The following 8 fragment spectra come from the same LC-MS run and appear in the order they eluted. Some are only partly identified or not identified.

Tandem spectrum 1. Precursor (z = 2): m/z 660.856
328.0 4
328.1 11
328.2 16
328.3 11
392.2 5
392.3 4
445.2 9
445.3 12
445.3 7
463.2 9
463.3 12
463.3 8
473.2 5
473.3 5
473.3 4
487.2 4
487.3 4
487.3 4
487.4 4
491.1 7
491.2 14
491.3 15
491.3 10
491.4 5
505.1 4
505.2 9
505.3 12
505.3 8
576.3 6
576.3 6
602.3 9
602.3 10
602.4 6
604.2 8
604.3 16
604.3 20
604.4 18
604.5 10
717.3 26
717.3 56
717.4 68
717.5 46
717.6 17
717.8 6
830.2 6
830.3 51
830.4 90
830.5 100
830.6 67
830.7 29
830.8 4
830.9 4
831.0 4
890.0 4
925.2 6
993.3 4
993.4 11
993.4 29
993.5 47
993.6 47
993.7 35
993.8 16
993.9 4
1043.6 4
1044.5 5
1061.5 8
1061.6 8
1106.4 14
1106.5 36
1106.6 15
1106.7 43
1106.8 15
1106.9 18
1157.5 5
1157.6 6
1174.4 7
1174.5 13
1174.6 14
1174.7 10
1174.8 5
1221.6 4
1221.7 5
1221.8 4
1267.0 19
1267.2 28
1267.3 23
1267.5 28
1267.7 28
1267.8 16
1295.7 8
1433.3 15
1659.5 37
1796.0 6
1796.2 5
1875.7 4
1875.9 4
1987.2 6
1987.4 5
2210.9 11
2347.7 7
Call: VDLYLDDNLIK (confidence 99%)
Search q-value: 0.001
Observed mass: 1319.697 Da
Peak annotations: y4 (487.3), y5 (602.3), y6 (717.4), y7 (830.5), y8 (993.6), y9 (1106.7), y10 (1221.7), b3 (328.2), b4 (491.3), b5 (604.3), b9 (1061.6), b10 (1174.6), b4-H2O (473.3), b9-H2O (1043.6), b9-NH3 (1044.5), b10-NH3 (1157.6), a4 (463.3), a5 (576.3)

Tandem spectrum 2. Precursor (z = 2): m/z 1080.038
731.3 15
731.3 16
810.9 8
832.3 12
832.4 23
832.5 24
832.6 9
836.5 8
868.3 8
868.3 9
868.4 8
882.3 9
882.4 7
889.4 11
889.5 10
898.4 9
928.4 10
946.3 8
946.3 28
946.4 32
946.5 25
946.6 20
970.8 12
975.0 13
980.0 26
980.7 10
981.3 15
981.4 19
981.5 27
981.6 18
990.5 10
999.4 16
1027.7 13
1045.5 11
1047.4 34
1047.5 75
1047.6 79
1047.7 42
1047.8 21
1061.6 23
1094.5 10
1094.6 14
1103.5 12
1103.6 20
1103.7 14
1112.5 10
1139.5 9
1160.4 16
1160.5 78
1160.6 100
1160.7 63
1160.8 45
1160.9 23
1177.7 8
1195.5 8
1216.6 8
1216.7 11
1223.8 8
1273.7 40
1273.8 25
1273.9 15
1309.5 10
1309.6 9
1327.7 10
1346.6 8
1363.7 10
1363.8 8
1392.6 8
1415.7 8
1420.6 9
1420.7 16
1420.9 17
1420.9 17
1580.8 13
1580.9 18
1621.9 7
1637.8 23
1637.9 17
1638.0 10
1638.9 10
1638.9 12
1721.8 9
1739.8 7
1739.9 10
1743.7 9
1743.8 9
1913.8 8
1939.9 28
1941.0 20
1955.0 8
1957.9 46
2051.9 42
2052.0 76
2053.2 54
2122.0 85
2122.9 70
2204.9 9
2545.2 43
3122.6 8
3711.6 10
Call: VTYGTGC[Carbamidomethyl]FILTNTGE[Carbamidomethyl]EIVK (confidence 40%) or VTYGTGC[Carbamidomethyl]FILTNTGEE[Carbamidomethyl]IVK (confidence 25%) or other (confidence 35%)
Observed mass: 2158.061 Da
Peak annotations for the first candidate: y6 (731.3), y7 (832.5), y8 (946.4), y9 (1047.6), y10 (1160.6), y11 (1273.7), y12 (1420.9), y13 (1580.9), y14 (1637.8), y16(2+) (898.4), y17(2+) (980.0), b9 (999.4), b10 (1112.5), b12 (1327.7), b17 (1913.8), y8-H2O (928.4), y15-NH3 (1721.8), y16-H2O(2+) (889.4), b8-H2O (868.3), b9-H2O (981.5), b10-H2O (1094.6), b11-H2O (1195.5), b12-H2O (1309.6)

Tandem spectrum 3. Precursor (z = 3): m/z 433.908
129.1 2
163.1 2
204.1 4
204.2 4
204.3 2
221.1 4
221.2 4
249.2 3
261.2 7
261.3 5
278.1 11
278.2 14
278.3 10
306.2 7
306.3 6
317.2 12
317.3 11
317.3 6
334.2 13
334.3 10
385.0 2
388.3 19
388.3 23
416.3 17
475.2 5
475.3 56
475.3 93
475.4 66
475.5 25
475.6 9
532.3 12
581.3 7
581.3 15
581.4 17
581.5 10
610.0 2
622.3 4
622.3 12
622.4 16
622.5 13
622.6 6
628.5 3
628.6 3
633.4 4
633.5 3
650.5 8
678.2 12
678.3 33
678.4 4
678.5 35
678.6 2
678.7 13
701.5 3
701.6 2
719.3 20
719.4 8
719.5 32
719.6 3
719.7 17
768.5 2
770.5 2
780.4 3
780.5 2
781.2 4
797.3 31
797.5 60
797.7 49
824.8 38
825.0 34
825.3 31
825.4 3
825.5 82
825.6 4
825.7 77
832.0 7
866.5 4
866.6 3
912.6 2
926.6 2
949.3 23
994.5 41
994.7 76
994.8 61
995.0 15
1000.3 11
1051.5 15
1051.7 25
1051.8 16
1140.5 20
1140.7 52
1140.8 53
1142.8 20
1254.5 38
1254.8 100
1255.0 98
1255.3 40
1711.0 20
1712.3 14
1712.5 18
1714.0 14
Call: [Carbamidomethyl]-TFKFPFSAIGK (confidence 30%) or TFK[Carbamidomethyl]FPFSAIGK (confidence 5%) or other (confidence 65%)
Observed mass: 1298.702 Da
Peak annotations for the first candidate: y2 (204.2), y3 (317.2), y4 (388.3), y5 (475.3), y6 (622.4), y7 (719.5), y8 (866.5), y9 (994.7), b2 (306.2), b4 (581.4), b5 (678.5), b6 (825.5), b7 (912.6), y1-H2O (129.1), y7-H2O (701.5), b3-H2O (416.3), a2 (278.2)

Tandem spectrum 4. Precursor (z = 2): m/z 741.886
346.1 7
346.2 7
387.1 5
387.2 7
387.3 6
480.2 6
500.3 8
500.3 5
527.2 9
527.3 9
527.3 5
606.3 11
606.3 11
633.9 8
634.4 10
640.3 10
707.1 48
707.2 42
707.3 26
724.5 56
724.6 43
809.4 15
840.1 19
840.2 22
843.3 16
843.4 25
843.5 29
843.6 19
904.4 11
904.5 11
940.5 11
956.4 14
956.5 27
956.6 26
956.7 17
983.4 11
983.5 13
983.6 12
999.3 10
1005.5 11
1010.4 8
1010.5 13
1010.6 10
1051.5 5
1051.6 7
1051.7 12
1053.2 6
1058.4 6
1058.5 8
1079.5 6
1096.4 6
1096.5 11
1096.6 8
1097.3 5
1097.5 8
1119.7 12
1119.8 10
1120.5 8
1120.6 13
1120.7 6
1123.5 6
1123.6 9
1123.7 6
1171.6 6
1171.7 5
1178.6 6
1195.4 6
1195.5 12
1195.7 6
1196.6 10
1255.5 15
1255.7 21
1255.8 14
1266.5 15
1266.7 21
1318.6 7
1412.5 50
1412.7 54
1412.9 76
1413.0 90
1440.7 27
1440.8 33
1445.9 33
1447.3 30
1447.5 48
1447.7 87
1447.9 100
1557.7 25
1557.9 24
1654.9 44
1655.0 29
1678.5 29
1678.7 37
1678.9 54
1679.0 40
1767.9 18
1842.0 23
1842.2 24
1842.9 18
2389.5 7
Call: DTFYLDNNLVLR (confidence 70%) or other (confidence 30%)
Observed mass: 1481.757 Da
Peak annotations: y3 (387.2), y4 (500.3), y7 (843.5), y8 (956.5), y9 (1119.7), y10 (1266.7), y10(2+) (633.9), b4 (527.3), b5 (640.3), b8 (983.5), b9 (1096.5), b10 (1195.5), b3-H2O (346.2), b9-NH3 (1079.5), b10-NH3 (1178.6)

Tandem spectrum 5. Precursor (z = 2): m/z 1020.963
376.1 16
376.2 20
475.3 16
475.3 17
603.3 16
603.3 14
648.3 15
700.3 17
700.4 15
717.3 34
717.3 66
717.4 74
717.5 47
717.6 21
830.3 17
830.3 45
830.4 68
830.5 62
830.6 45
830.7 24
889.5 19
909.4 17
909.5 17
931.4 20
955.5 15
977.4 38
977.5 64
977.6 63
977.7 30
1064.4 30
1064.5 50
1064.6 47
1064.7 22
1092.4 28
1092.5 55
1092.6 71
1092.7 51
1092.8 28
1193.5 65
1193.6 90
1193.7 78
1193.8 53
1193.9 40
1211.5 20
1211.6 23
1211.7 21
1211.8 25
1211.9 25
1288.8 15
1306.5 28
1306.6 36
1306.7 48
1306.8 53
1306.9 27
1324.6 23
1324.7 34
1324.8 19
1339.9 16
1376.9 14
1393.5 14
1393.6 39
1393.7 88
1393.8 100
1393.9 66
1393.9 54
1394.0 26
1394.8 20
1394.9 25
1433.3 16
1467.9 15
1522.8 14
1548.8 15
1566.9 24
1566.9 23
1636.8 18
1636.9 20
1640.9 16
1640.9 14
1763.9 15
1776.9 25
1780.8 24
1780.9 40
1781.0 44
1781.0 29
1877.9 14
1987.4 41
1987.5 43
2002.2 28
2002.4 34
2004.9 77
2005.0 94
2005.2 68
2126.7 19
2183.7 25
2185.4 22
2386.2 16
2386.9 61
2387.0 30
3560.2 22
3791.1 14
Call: MN[Deamidated]GTNESLTDFLNQVDNK (confidence 95%)
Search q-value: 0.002
Observed mass: 2039.911 Da
Peak annotations: y3 (376.2), y4 (475.3), y5 (603.3), y6 (717.4), y7 (830.4), y8 (977.5), y9 (1092.6), y10 (1193.6), y11 (1306.8), y12 (1393.8), y13 (1522.8), y14 (1636.9), y17(2+) (955.5), b6 (648.3), b10 (1064.5), b11 (1211.8), b12 (1324.7), b14 (1566.9), b16 (1781.0), y6-NH3 (700.3), y11-H2O (1288.8), y12-NH3 (1376.9), y16-H2O (1776.9), b9-H2O (931.4), b14-H2O (1548.8), b16-NH3 (1763.9), b17-NH3 (1877.9)

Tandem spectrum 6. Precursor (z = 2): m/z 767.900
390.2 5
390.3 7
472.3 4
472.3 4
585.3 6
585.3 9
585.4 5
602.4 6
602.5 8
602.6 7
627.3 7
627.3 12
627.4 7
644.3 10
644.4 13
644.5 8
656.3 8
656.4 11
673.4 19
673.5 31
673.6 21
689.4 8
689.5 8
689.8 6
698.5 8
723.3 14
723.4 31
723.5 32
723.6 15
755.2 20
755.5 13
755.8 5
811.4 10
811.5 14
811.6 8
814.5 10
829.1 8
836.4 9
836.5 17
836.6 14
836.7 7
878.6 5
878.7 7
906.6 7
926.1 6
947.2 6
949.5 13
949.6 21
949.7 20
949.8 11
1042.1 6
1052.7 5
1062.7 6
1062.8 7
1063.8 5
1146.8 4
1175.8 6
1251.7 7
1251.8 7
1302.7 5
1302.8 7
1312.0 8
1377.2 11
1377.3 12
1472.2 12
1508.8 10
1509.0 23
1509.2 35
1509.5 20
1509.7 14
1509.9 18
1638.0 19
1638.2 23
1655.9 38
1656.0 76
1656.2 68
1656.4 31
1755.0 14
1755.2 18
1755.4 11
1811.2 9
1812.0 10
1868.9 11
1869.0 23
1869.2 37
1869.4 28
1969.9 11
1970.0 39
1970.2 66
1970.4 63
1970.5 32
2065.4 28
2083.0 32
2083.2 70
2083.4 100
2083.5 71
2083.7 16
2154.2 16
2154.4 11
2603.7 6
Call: DNEILLIDQFTGR isolated at M+1 (confidence 70%) or other (confidence 30%)
Observed mass: 1533.785 Da (M+1 peak)
Peak annotations: y6 (723.5), y7 (836.5), y8 (949.6), y9 (1062.8), y10 (1175.8), b4 (472.3), b5 (585.3), b6 (698.5), b7 (811.5), b11 (1302.8), y9 M+1 (1063.8)

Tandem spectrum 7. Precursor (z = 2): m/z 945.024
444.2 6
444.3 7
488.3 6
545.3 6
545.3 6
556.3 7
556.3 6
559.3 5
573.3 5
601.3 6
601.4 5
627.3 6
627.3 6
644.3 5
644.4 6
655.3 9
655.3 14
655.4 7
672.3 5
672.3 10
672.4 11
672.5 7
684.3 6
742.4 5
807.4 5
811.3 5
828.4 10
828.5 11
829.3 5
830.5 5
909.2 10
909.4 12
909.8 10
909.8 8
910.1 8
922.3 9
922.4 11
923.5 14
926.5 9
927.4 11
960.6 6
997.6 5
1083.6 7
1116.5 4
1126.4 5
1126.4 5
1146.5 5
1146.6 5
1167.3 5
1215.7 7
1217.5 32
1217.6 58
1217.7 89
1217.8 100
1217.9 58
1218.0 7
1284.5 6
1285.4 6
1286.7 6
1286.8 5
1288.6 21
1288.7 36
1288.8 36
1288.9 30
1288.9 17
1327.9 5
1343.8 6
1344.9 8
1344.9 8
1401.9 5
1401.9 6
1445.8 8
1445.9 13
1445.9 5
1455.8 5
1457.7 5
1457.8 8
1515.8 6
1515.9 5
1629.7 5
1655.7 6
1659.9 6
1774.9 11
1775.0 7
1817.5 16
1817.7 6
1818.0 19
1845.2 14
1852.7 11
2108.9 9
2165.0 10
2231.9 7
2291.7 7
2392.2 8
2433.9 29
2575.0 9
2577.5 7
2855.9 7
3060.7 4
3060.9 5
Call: LPYNLAPYQ[Deamidated]VAITPLSK (confidence 95%)
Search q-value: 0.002
Observed mass: 1888.033 Da
Peak annotations: y4 (444.3), y5 (545.3), y8 (828.5), y11 (1217.8), y12 (1288.8), y13 (1401.9), y14 (1515.8), b4 (488.3), b5 (601.3), b6 (672.4), b12 (1344.9), b13 (1445.9), b6-NH3 (655.3), b12-NH3 (1327.9), a5 (573.3), a6 (644.4), y8 M+1 (829.3)

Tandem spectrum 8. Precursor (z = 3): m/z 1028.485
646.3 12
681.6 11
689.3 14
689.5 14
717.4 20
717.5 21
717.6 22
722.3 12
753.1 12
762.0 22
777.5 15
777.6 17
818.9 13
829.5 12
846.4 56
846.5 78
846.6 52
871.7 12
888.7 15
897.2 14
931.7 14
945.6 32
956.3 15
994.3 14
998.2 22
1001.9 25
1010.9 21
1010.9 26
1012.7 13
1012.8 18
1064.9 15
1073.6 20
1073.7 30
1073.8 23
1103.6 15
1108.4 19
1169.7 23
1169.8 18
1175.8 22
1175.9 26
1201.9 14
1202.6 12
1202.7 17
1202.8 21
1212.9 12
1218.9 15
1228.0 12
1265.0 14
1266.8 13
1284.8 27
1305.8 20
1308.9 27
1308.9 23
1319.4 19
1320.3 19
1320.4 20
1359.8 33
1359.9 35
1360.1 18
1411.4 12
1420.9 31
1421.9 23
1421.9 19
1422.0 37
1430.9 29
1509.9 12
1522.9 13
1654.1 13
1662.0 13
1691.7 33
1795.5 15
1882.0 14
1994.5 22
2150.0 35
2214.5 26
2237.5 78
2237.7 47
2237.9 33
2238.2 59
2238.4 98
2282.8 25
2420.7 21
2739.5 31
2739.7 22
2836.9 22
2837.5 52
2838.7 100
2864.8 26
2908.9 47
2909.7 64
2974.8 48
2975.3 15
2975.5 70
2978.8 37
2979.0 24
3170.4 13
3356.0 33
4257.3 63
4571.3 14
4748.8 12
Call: LSN[Deamidated]GYQITEETALTMEVENIEDEQVAR (confidence 75%) or LSNGYQ[Deamidated]ITEETALTMEVENIEDEQVAR (confidence 15%)
Observed mass: 3082.433 Da
Peak annotations for the first candidate: y6 (717.6), y7 (846.5), y9 (1073.7), y10 (1202.8), y12 (1430.9), y15(2+) (888.7), y19(2+) (1103.6), b7 (777.6), b12 (1308.9), b13 (1422.0), b14 (1522.9), b14(2+) (762.0), b15 (1654.1), b17 (1882.0), b20 (2238.2), b24 (2739.5), b25 (2838.7), y7-NH3 (829.5), y11-NH3 (1284.8), y21-H2O(2+) (1201.9), b6-H2O (646.3), b14-H2O(2+) (753.1)

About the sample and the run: Species listed for the study: Mycoplasmoides genitalium G37 and Mycoplasma mycoides subsp. capri str. GM12. Sample details: strain: JCVI-Syn3A; material: membrane-enriched cell fraction; genotype: synthetic minimal genome; medium: SP4 medium with 3 mg/mL maltose; time: stationary phase; extract: trypsin/Lys-C digest, C18 cleanup. Peptides were generated by digestion with trypsin. Instrument = LTQ Orbitrap Velos Pro. Fragment m/z values are accurate only to about 0.5.